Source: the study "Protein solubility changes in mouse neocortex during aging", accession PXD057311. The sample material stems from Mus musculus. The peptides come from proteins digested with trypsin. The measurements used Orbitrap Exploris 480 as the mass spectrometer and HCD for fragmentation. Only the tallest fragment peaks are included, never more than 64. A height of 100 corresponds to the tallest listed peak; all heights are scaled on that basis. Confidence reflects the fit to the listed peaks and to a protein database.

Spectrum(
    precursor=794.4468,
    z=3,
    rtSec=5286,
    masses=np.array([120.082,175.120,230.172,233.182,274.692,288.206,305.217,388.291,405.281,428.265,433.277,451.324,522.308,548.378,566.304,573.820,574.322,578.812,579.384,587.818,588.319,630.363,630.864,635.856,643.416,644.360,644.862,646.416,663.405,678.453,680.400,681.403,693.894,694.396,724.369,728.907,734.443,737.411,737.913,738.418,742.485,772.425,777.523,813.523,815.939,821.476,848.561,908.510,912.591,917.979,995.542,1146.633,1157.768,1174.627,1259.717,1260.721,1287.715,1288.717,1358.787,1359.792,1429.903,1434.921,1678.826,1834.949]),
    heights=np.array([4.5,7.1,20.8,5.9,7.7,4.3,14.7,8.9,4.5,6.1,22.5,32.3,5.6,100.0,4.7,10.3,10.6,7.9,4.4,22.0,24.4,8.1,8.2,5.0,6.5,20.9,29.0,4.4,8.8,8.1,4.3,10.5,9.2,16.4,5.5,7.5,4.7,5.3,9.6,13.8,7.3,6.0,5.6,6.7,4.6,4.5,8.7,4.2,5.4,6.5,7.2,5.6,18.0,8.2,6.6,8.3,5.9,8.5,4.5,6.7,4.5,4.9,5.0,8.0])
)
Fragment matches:
* 451.324 = y1
* 548.378 = y2
* 274.692 = y2++
* 663.405 = y3
* 734.443 = y4
* 821.476 = y5
* 908.510 = y6
* 995.542 = y7
* 1174.627 = b8
* 587.818 = b8++
* 1287.715 = b9
* 644.360 = b9++
* 693.894 = b10++
* 737.411 = b11++
* 578.812 = b8-H2O++
* 1146.633 = a8
* 1259.717 = a9
* 120.082 = imm F
* 305.217 = intact tag
* 588.319 = b8++ isotope
* 644.862 = b9++ isotope
* 1260.721 = a9 isotope
* 1288.717 = b9 isotope
Proposed peptides:
  (+304.21)-RFSFSGSTLVSSSADPK(+304.21) (0.99)
Mods: a TMTpro tag on the N-terminus and a TMTpro tag on K17 | Formula: C93[13C]14H171N23[15N]4O33 | Calculated mass: 2380.2884 Da | Matched intensity: 52% | Bonds covered: 9 of 16 | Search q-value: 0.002 | Source protein: Neutral alpha-glucosidase AB (Ganab, Q8BHN3) | Precursor neutral mass: 2380.319 Da